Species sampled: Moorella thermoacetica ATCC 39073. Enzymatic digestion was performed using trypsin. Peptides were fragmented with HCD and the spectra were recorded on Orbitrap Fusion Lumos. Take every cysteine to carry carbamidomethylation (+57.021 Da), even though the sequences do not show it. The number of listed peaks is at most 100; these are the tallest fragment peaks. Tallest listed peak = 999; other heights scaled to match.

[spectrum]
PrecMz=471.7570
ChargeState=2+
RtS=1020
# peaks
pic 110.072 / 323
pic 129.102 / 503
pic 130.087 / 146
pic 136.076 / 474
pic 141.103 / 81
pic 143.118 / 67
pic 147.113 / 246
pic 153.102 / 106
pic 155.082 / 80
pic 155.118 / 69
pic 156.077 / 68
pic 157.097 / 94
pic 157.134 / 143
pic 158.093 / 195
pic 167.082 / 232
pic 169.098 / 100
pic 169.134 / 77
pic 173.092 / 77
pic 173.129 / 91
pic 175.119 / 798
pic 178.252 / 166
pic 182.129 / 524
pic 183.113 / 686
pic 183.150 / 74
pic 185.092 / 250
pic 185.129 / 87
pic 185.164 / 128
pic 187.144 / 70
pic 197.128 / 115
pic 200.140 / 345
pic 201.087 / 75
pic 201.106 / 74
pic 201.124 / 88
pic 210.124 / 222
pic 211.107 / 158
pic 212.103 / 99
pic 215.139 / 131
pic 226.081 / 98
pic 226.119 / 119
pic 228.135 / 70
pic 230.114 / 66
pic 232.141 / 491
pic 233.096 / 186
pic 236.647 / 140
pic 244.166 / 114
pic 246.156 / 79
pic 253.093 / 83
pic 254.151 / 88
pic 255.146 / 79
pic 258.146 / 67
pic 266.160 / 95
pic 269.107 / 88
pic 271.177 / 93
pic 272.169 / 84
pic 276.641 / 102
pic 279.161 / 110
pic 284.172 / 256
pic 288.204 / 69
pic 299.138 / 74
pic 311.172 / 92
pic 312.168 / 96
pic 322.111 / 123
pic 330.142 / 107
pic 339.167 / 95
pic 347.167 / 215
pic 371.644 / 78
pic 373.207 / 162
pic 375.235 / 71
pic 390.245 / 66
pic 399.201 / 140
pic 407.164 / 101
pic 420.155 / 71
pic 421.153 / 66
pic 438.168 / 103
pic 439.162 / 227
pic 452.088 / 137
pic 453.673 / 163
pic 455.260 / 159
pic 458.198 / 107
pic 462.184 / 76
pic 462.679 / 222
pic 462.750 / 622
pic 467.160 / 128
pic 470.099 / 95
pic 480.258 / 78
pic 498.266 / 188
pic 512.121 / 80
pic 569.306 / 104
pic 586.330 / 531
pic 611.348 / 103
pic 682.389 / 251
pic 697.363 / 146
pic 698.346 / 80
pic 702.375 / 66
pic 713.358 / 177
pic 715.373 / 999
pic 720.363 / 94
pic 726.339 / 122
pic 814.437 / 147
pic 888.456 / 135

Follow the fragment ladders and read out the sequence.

The neutral mass is 941.499 Da for the 2+ precursor at m/z 471.7570.

Reading from the C-terminal end, the y series starts at water plus a proton (19.018):
y1 175.119: +156.101 = R
y2 288.204: +113.085 = L/I
y3 375.235: +87.031 = S
y5 586.330: +211.095 = a gap, perhaps N + P
y6 715.373: +129.043 = E
y7 814.437: +99.064 = V
From the last y ion to the intact peptide (MH+): 128.07 = Q

From these steps alone: QVE<211.095>SLR. Leu and Ile weigh the same, so both are written L.

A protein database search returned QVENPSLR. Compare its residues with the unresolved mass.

211.095: NP, 211.096 by calculation
Whole peptide: calculated 941.493 Da, measured 941.499.

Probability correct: 90%
Fragment assignments: 715.373 y6; 175.119 y1; 462.750 precursor-18(2+); 586.330 y5; 200.140 a2; 210.124 b2-18; 158.093 y1-17; 455.260 y4-17; 211.107 b2-17; 814.437 y7; 697.363 y6-18; 236.647 y4(2+); 569.306 y5-17; 339.167 b3-18; 271.177 y2-17; 698.346 y6-17; 375.235 y3; 228.135 b2; 288.204 y2
Likely interfering peptide: EMALVDHK/2 at m/z 471.74, with 147.113 y1; 284.172 y2; 399.201 y3; 498.266 y4; 611.348 y5; 682.389 y6